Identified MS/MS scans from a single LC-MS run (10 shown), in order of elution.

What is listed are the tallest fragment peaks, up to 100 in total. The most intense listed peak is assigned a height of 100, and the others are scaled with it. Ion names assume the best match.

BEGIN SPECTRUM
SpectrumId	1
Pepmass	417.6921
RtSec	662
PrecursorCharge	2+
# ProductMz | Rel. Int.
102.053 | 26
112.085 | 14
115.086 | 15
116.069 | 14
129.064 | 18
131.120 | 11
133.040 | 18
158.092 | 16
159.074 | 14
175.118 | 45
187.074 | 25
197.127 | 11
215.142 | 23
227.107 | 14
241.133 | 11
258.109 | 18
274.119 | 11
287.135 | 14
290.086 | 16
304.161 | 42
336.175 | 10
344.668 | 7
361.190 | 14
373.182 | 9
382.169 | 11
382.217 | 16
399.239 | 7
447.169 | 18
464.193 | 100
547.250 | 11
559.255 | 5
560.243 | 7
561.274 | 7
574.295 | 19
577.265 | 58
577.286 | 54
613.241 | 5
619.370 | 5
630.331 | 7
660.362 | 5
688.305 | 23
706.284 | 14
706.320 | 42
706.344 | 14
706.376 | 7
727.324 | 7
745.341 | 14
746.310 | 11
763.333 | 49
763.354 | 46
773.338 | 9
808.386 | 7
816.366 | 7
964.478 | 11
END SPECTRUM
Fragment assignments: y1 +R 175.118 | y2 +E 304.161 | y3 +C[+57.0215] 464.193 | y4 +L 577.286 | y5 +E 706.320 | y6 +G 763.333 | y6(2+) 382.169 | b2 +AG 129.064 | b3 +E 258.109 | y1-NH3 158.092 | y2-NH3 287.135 | y3-NH3 447.169 | y4-H2O 559.255 | y4-NH3 560.243 | y5-H2O 688.305 | y6-H2O 745.341 | y6-NH3 746.310
Candidates:
* AGELC[+57.0215]ER	99%
Modifications: carbamidomethylation on C5; Chemical formula: C32H55N11O13S; Precursor mass error: -0.6 ppm

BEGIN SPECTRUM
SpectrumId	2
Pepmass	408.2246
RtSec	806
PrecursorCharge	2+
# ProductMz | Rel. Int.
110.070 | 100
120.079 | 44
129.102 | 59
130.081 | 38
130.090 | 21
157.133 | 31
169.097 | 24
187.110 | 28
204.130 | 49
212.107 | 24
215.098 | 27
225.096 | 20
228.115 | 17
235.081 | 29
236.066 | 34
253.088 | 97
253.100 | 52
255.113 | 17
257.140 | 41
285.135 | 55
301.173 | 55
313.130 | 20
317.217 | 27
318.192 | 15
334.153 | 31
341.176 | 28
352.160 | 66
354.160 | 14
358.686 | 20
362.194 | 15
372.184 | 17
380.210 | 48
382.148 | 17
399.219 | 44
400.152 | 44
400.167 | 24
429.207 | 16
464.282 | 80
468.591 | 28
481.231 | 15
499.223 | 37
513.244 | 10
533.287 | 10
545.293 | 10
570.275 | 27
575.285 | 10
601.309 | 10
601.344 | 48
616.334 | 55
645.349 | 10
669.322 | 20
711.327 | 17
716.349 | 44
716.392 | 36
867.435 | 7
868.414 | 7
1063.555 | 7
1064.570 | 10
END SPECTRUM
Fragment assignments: y2 +GK 204.130 | y3 +L 317.217 | y4 +F 464.282 | y5 +H 601.344 | y5(2+) 301.173 | y6(2+) +D 358.686 | b2 +VD 215.098 | b3 +H 352.160 | b4 +F 499.223 | b6 +LG 669.322 | y1-H2O 129.102 | b3-H2O 334.153 | a2 187.110 | precursor-H2O(2+) 399.219 | internal DHFL 513.244 | imm H 110.070 | imm F 120.079
Candidates:
* VDHFLGK	98%
Modifications: none; Chemical formula: C38H58N10O10; Precursor mass error: +1.1 ppm

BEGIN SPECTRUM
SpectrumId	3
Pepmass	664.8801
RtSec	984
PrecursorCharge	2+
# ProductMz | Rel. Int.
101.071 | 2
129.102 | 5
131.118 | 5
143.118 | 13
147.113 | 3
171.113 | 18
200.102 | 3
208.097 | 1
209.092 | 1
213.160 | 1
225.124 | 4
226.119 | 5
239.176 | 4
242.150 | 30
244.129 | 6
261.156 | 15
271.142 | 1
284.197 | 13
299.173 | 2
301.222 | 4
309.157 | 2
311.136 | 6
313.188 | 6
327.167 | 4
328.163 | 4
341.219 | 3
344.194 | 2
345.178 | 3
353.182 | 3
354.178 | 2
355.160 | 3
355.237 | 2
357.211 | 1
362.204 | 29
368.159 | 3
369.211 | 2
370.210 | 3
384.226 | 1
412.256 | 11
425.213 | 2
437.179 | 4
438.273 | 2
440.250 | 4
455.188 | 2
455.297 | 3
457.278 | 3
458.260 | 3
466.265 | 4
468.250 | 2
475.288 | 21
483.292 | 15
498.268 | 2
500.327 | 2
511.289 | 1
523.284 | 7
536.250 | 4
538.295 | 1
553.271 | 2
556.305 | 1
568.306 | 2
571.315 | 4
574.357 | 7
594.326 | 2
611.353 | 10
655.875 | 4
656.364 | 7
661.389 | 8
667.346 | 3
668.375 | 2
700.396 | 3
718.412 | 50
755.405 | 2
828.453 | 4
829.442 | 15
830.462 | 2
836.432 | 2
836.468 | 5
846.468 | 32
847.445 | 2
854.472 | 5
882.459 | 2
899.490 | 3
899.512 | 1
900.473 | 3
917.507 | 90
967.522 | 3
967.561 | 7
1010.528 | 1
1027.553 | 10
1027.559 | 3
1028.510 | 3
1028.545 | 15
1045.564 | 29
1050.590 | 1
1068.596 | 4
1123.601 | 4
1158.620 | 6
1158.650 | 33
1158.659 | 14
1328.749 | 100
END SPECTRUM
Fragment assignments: y1 +K 147.113 | y2 +N 261.156 | y3 +T 362.204 | y4 +L 475.288 | y5 +V 574.357 | y6 +S 661.389 | y7 +G 718.412 | y8 +Q 846.468 | y9 +A 917.507 | y10 +Q 1045.564 | y10(2+) 523.284 | y11 +L 1158.650 | b2 +AV 171.113 | b3 +L 284.197 | b4 +Q 412.256 | b5 +A 483.292 | b6 +Q 611.353 | b7 +G 668.375 | b8 +S 755.405 | b9 +V 854.472 | b10 +L 967.561 | b11 +T 1068.596 | y1-H2O 129.102 | y2-NH3 244.129 | y3-H2O 344.194 | y3-NH3 345.178 | y4-H2O 457.278 | y4-NH3 458.260 | y7-H2O 700.396 | y8-H2O 828.453 | y8-NH3 829.442 | y9-H2O 899.490 | y9-NH3 900.473 | y10-H2O 1027.553 | y10-NH3 1028.545 | y11-NH3(2+) 571.315 | b5-NH3 466.265 | b6-NH3 594.326 | b9-H2O 836.468 | b11-H2O 1050.590 | a2 143.118 | a5 455.297 | precursor-H2O(2+) 655.875 | precursor-NH3(2+) 656.364 | precursor 1328.749 | internal QA 200.102 | internal VL 213.160 | internal LQ 242.150 | internal LQA 313.188 | internal QAQ 328.163 | internal VLQ 341.219 | internal GSVL 357.211 | imm Q 101.071
Candidates:
* AVLQAQGSVLTNK	99%
Modifications: none; Chemical formula: C57H101N17O19; Precursor mass error: -0.2 ppm

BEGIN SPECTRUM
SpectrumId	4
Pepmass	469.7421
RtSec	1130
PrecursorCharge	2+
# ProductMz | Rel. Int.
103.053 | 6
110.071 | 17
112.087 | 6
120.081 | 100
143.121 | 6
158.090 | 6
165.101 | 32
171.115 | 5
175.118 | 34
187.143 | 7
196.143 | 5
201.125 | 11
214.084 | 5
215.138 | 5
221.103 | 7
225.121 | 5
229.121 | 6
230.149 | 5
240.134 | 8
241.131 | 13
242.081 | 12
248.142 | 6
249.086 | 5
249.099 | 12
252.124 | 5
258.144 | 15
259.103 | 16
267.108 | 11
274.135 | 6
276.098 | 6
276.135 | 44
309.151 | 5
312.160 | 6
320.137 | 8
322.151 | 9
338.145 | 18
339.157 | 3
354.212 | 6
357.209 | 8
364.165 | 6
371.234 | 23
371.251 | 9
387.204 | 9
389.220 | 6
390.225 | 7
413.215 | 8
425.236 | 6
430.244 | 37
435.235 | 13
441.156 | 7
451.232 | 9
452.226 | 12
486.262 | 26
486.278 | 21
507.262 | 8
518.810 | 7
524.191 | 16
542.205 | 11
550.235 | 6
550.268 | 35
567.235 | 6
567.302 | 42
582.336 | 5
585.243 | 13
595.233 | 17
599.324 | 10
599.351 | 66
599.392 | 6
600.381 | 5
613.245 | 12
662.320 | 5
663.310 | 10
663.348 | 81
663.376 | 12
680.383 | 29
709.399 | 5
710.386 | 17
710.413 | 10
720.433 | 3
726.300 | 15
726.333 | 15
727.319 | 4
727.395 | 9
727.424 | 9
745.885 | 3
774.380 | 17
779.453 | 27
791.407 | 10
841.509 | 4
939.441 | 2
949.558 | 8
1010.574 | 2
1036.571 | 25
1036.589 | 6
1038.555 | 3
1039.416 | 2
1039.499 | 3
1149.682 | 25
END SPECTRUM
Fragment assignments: y1 +R 175.118 | y2 +M[+15.9949] 322.151 | y3 +I 435.235 | y4 +D 550.268 | y5 +L 663.348 | y6 +Q 791.407 | b2 +FQ 276.135 | b3 +L 389.220 | y1-NH3 158.090 | y4-CH4SO 486.262 | y5-CH4SO 599.351 | y6-NH3 774.380 | y6-H2O(2+) 387.204 | b2-NH3 259.103 | b5-H2O 599.324 | a2 248.142 | imm R-NH3 112.087 | imm F 120.081
Candidates:
* FQLDIM[+15.9949]R	99%
Modifications: oxidation on M6; Chemical formula: C41H67N11O12S; Precursor mass error: +0.5 ppm

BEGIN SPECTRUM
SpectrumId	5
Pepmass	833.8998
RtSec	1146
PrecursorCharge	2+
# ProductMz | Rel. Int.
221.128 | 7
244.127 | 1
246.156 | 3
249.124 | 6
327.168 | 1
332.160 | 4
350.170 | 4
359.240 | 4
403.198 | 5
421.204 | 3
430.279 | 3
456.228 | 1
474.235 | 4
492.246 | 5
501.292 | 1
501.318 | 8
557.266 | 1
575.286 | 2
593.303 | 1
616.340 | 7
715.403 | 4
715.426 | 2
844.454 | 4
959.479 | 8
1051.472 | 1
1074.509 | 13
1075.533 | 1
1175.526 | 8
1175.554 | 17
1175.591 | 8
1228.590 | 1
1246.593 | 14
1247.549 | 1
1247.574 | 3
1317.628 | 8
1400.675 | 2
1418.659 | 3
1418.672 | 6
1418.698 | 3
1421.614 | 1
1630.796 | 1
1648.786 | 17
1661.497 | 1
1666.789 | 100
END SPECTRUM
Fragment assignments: y2 +AR 246.156 | y3 +I 359.240 | y4 +A 430.279 | y5 +A 501.318 | y6 +D 616.340 | y7 +V 715.403 | y8 +E 844.454 | y9 +D 959.479 | y10 +D 1074.509 | y11 +T 1175.554 | y12 +A 1246.593 | y13 +A 1317.628 | y14 +T 1418.672 | b2 +TF 249.124 | b3 +T 350.170 | b4 +A 421.204 | b5 +A 492.246 | b10 1051.472 | y12-H2O 1228.590 | y14-H2O 1400.675 | b3-H2O 332.160 | b4-H2O 403.198 | b5-H2O 474.235 | b6-H2O 575.286 | a2 221.128 | precursor 1666.789 | internal TAA 244.127
Candidates:
* TFTAATDDEVDAAIAR	99%
Modifications: none; Chemical formula: C70H111N19O28; Precursor mass error: +0.3 ppm

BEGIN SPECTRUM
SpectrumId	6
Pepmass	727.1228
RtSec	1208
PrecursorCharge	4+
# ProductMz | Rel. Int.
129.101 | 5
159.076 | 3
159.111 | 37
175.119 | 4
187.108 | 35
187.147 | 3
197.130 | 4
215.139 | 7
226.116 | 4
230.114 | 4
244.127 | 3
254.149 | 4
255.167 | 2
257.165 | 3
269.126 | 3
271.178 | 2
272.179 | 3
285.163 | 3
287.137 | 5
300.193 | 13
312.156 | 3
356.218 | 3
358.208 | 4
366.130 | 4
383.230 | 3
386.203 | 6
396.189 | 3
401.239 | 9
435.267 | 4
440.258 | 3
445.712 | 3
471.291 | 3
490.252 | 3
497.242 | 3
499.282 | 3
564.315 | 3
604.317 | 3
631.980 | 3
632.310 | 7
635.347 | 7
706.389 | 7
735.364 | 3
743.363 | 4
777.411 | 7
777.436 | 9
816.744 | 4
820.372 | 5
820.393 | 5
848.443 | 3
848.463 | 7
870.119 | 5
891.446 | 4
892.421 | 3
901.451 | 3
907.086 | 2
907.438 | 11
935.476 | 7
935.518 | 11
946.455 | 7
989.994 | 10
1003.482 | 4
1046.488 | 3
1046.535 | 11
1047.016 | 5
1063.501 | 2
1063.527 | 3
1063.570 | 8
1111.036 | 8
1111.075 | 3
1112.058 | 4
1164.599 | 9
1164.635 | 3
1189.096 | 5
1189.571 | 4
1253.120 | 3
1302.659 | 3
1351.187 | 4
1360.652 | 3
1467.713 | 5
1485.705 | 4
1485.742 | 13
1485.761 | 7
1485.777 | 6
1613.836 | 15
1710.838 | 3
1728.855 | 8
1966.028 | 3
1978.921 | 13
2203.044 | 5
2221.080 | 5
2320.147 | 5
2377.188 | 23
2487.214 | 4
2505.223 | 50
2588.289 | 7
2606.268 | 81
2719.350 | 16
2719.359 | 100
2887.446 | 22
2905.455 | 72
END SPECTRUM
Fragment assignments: y1 +R 175.119 | y3 +FL 435.267 | y4 +E 564.315 | y5 +A 635.347 | y6 +A 706.389 | y7 +A 777.436 | y8 +A 848.463 | y10 +QS 1063.570 | y11 +T 1164.599 | y14 +PSH 1485.742 | y14(2+) 743.363 | y15 +K 1613.836 | y16 +D 1728.855 | y17(2+) +Y 946.455 | y18(2+) +S 989.994 | y19(2+) +I 1046.535 | y20 +E 2221.080 | y20(2+) 1111.036 | y21 +V 2320.147 | y22 +G 2377.188 | y22(2+) 1189.096 | y23(3+) +A 816.744 | y24 +G 2505.223 | y24(2+) 1253.120 | y25 +T 2606.268 | y26 +L 2719.359 | b2 +SV 187.108 | b3 +L 300.193 | b4 +T 401.239 | y2-NH3 271.178 | y14-H2O 1467.713 | y16-H2O 1710.838 | y20-H2O 2203.044 | y24-H2O 2487.214 | y25-H2O 2588.289 | y26-H2O(2+) 1351.187 | b4-H2O 383.230 | b5-H2O 440.258 | a2 159.111 | precursor 2905.455 | internal TG 159.076 | internal LT-H2O 197.130 | internal LT 215.139 | internal TQ 230.114 | internal DK 244.127 | internal SYD 366.130
Candidates:
* SVLTGAGVEISYDKPSHTQSAAAAEFLR	99%
Modifications: none; Chemical formula: C127H201N35O43; Precursor mass error: +0.1 ppm

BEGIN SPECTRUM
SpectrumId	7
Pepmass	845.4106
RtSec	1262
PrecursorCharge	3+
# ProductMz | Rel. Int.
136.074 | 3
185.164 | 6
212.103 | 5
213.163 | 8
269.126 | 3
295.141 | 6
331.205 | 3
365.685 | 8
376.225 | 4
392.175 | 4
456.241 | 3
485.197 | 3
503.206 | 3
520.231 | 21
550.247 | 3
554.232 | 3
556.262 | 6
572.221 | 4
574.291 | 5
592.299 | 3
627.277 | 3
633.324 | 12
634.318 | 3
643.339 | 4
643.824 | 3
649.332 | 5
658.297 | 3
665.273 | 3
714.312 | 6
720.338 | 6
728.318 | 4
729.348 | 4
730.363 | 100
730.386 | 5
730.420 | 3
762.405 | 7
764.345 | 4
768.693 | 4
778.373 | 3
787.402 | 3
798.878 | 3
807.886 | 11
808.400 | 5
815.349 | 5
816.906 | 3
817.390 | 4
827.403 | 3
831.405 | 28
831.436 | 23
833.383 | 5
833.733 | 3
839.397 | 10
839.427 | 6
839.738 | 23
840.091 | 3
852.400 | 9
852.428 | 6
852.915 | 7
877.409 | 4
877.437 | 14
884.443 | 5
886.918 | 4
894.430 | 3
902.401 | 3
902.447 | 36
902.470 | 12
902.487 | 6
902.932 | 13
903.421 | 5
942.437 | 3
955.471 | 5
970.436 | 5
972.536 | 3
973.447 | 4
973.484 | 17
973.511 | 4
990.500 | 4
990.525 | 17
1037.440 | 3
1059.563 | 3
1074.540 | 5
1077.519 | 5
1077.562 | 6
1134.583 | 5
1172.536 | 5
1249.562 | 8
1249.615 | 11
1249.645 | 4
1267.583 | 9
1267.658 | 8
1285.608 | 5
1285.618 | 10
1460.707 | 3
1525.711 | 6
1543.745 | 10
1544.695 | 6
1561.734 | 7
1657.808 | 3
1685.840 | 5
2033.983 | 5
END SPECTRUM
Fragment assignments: y3 +GC[+57.0215]R 392.175 | y5 +GA 520.231 | y6 +I 633.324 | y7 +P 730.363 | y7(2+) 365.685 | y8 +T 831.405 | y9 +A 902.447 | y10 +A 973.484 | y11 +T 1074.540 | y13 +PN 1285.618 | y15(2+) +GD 729.348 | y16 +S 1544.695 | y17 +L 1657.808 | y18(2+) +D 886.918 | b2 +LV 213.163 | b3 +Y 376.225 | b5 +SE 592.299 | b7 +GL 762.405 | b8 +D 877.437 | b9 +L 990.525 | b10 +S 1077.562 | b11 +G 1134.583 | b12 +D 1249.615 | b14 +PN 1460.707 | b15 +T 1561.734 | y5-NH3 503.206 | y9-H2O 884.443 | y10-H2O 955.471 | y13-H2O(2+) 634.318 | y15-H2O(2+) 720.338 | y16-NH3(2+) 764.345 | b5-H2O 574.291 | b15-H2O 1543.745 | a2 185.164 | precursor-H2O(3+) 839.397 | precursor-NH3(3+) 839.738 | internal PN 212.103 | imm Y 136.074
Candidates:
* LVYSEGLDLSGDPNTAATPIGAGC[+57.0215]R	99%
Modifications: carbamidomethylation on C24; Chemical formula: C107H172N30O39S; Precursor mass error: -0.7 ppm

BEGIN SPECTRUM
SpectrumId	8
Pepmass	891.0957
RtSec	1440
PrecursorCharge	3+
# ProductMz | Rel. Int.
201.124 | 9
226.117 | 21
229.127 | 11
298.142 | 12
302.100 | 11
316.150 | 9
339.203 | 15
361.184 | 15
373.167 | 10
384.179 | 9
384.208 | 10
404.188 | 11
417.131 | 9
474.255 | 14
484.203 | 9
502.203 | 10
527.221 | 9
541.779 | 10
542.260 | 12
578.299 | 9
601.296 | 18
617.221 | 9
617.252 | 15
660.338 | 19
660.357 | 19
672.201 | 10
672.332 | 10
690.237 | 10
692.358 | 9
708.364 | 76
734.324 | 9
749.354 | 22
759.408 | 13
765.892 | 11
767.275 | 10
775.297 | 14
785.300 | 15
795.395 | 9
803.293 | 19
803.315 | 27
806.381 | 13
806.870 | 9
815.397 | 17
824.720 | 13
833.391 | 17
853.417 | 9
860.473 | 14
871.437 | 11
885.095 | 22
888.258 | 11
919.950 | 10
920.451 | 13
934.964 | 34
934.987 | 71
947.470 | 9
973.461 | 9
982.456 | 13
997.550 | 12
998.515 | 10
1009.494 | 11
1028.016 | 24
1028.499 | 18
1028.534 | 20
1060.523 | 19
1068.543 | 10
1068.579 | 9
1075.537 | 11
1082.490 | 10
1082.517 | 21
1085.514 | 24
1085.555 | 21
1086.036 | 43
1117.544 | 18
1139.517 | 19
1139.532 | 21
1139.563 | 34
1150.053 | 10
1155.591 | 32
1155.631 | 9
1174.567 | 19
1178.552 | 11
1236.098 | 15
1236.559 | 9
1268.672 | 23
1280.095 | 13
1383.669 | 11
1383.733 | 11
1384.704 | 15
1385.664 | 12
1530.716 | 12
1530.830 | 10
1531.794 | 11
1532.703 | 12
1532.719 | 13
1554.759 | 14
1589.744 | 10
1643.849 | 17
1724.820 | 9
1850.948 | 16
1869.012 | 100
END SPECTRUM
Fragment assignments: y3 +GER 361.184 | y5 +WI 660.338 | y6 +V 759.408 | y7 +T 860.473 | y9 +AH 1068.543 | y10 +S 1155.591 | y10(2+) 578.299 | y11 +L 1268.672 | y12(2+) +D 692.358 | y13(2+) +F 765.892 | y14 +L 1643.849 | y16(2+) +PQ 934.987 | y18(2+) +GE 1028.016 | y19(2+) +D 1085.514 | y20(2+) +E 1150.053 | y21(2+) +G 1178.552 | y22(2+) +D 1236.098 | b2 +LS 201.124 | b3 +D 316.150 | b4 +G 373.167 | b6 +ED 617.252 | b8 +GE 803.315 | y4-NH3(2+) 229.127 | y16-H2O 1850.948 | b3-H2O 298.142 | b5-H2O 484.203 | b8-H2O 785.300 | precursor-H2O(3+) 885.095 | internal DGE 302.100 | internal PQL 339.203 | internal PQLFD 601.296
Candidates:
* LSDGEDGEPQLFDLSAHTVWIGER	99%
Modifications: none; Chemical formula: C117H175N31O41; Precursor mass error: +3.4 ppm

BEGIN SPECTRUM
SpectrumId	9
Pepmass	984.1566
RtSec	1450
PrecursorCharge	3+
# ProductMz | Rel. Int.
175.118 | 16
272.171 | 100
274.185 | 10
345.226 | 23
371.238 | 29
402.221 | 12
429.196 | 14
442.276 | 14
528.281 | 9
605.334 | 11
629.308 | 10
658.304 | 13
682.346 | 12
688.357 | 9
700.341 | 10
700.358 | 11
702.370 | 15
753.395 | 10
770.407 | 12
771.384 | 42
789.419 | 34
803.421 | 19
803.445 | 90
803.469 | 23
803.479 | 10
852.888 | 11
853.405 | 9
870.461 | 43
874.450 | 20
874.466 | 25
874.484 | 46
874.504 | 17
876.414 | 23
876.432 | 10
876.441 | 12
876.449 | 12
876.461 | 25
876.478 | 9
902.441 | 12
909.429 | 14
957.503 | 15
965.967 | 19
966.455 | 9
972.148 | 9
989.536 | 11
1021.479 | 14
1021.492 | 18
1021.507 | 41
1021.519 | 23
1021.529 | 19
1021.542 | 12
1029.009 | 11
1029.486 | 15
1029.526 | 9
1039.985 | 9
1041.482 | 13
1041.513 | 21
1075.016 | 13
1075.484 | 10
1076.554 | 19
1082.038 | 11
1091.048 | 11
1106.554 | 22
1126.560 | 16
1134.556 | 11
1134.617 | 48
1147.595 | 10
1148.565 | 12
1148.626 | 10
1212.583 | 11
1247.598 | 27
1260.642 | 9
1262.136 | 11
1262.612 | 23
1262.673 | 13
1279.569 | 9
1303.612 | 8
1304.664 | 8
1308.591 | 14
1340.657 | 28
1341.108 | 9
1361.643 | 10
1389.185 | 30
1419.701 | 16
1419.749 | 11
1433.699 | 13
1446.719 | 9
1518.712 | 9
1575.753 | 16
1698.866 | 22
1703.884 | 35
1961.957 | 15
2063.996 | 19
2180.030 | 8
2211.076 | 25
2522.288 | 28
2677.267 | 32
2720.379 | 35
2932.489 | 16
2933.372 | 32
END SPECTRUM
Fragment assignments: y1 +R 175.118 | y2 +V 274.185 | y3 +A 345.226 | y6 +DEI 702.370 | y7 +S 789.419 | y8 +S 876.441 | y9 +L 989.536 | y10 +S 1076.554 | y11 +A 1147.595 | y12 +D 1262.612 | y13(2+) +L 688.357 | y24 2522.288 | y26 +PT 2720.379 | b4 429.196 | b12 1308.591 | b15 +PLG 1575.753 | b17(2+) +LD 902.441 | b19 +AS 1961.957 | b25(2+) 1303.612 | b26 +A 2677.267 | y17-H2O(2+) 870.461 | b20-H2O(2+) 1029.009 | b20-NH3(2+) 1029.486
Candidates:
* [+42.0106]-STPTPPALDRDDPLGLDASLSSDEIAVR	99%
Modifications: acetylation on the N-terminus; Chemical formula: C125H204N34O48; Precursor mass error: -3.0 ppm

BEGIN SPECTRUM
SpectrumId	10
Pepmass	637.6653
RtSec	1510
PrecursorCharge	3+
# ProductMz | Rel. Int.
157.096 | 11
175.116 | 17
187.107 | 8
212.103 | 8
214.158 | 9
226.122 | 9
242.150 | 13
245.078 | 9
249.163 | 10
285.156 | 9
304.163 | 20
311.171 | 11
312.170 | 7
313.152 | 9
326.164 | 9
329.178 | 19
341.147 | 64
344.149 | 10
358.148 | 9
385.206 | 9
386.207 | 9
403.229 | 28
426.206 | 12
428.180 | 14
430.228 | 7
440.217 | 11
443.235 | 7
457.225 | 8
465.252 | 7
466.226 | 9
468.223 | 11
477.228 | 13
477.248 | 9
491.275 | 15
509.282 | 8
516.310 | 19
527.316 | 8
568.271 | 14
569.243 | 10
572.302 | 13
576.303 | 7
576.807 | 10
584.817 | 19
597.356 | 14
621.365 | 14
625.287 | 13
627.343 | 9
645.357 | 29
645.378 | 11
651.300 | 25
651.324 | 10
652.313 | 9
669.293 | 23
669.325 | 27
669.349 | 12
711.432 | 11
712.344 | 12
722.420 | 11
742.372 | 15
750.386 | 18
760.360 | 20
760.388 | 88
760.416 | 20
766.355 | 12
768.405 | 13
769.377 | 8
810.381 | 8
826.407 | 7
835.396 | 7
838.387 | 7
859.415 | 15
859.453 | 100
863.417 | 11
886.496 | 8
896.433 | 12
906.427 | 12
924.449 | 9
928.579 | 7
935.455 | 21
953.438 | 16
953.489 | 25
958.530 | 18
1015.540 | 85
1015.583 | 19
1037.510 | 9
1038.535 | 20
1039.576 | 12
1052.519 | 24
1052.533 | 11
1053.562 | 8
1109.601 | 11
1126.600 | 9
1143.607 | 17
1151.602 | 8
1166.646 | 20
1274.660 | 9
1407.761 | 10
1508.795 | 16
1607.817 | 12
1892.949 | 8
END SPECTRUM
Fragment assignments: y1 +R 175.116 | y2 +E 304.163 | y3 +V 403.229 | y4 +L 516.310 | y5 +E 645.357 | y6 +D 760.388 | y7 +V 859.453 | y7(2+) 430.228 | y8 +V 958.530 | y9 +G 1015.540 | y10 +Q 1143.607 | y10(2+) 572.302 | b2 +QL 242.150 | b3 +S 329.178 | b7 669.325 | b9 +VQ 896.433 | b11 +GV 1052.533 | b12 +V 1151.602 | b16 1607.817 | y3-NH3 386.207 | y5-H2O 627.343 | y6-H2O 742.372 | y16-H2O(2+) 826.407 | b3-H2O 311.171 | b5-H2O 465.252 | b5-NH3 466.226 | b7-H2O 651.300 | b8-H2O 750.386 | b10-H2O 935.455 | a2 214.158 | internal GV 157.096 | internal DE 245.078 | internal VQG 285.156 | internal SPGA 313.152 | internal PGAD 341.147 | internal PGADVQ 568.271
Candidates:
* QLSPGADVQGVVDELVER	99%
Modifications: none; Chemical formula: C81H135N23O30; Precursor mass error: -0.2 ppm

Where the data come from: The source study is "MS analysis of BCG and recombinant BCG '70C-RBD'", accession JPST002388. Sample conditions: organism: Mycobacterium bovis BCG; medium: Sauton medium; extract: SDS-PAGE gel band, in-gel trypsin digest. Proteins were proteolysed with trypsin. Recorded on TripleTOF 5600.